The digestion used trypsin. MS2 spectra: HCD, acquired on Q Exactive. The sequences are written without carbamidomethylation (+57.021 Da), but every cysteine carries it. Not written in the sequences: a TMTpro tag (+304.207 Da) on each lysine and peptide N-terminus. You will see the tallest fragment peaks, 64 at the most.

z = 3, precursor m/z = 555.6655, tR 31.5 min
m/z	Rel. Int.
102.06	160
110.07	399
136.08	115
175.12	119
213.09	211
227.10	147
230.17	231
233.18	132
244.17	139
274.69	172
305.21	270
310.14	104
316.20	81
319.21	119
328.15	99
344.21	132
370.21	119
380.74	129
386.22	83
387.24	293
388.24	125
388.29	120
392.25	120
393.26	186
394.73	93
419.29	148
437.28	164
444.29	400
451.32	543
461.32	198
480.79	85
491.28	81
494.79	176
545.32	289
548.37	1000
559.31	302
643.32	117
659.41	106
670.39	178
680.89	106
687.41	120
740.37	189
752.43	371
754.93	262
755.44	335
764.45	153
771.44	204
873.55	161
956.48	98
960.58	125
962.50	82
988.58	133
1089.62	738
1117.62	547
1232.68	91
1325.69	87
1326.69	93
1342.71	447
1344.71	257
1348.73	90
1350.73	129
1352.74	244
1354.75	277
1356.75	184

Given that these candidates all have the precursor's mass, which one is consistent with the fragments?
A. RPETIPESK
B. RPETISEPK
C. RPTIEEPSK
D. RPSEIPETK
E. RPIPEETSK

B fits best. Ion matches (b and y): 6 for A, 12 for B, 4 for C, 2 for D and 2 for E.

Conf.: 0.99
Interpreted peaks:
m/z 102.06: imm. E
m/z 227.10: internal PE
m/z 274.69: y2^2
m/z 305.21: intact tag
m/z 310.14: internal PET-18
m/z 328.15: internal PET
m/z 344.21: b3^2
m/z 386.22: b4-17^2
m/z 394.73: b4^2
m/z 451.32: y1
m/z 461.32: b1
m/z 494.79: b6^2
m/z 548.37: y2
m/z 559.31: b7^2
m/z 659.41: a3
m/z 670.39: b3-17
m/z 687.41: b3
m/z 764.45: y4
m/z 771.44: b4-17
m/z 960.58: a6
m/z 988.58: b6
m/z 1089.62: a7
m/z 1117.62: b7